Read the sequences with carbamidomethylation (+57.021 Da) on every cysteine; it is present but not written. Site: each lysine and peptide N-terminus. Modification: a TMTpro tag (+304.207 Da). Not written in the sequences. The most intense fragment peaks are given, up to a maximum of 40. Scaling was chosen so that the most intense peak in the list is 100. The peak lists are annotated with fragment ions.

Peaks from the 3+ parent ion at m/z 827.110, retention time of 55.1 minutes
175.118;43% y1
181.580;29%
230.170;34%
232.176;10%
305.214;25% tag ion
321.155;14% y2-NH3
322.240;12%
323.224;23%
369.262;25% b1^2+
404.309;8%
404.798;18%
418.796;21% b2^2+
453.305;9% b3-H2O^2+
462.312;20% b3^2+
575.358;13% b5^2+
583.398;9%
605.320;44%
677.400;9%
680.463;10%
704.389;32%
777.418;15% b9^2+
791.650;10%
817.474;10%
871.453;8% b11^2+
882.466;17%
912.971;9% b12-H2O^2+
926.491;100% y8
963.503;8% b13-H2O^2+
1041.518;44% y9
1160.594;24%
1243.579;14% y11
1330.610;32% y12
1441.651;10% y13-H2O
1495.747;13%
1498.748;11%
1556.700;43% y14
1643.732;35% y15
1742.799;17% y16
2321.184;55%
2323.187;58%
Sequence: KVSPESSDDTSTTVVYR - very high, 99%
Calculated mass: 2478.3099 Da
Intensity explained: 54%
Bond coverage: 9 of 16
Species: Mus musculus
Measured neutral mass: 2478.308 Da

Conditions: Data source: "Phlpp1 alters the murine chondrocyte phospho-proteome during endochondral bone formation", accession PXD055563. organism=Mus musculus. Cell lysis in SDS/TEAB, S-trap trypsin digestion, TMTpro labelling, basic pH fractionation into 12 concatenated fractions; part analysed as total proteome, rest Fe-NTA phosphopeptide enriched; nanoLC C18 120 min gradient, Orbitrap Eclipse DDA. The sample: material: chondrocytes; extract: total protein (unenriched); fraction: 03. Digestion of the proteins employed trypsin.